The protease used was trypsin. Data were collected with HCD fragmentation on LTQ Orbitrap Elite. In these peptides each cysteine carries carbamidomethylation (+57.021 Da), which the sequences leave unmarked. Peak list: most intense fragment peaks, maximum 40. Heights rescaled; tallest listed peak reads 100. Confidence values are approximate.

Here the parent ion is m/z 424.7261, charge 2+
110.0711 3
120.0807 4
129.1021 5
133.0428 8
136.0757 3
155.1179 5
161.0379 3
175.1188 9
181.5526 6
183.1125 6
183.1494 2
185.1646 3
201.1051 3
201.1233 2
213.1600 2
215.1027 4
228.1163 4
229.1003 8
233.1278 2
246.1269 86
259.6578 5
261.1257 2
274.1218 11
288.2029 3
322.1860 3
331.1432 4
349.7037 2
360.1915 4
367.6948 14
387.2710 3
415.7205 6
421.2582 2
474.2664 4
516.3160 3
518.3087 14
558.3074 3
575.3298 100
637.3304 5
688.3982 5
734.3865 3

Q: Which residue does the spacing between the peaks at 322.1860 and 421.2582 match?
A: The two peaks differ by 99.0722; this matches valine (V), residue mass 99.0684.

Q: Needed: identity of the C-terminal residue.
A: It is arginine (R).

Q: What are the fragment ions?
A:
175.1188 y1 +R
322.1860 y2 +F
421.2582 y3 +V
518.3087 y4 +P
259.6578 y4++
575.3298 y5 +G
274.1218 b2 +CI
331.1432 b3 +G
558.3074 y5-NH3
133.0428 a1
246.1269 a2
415.7205 p-H2O++
120.0807 imm(F)

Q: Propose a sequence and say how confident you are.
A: CIGPVFR (confident, 98%)

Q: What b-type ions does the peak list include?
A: b2 and b3.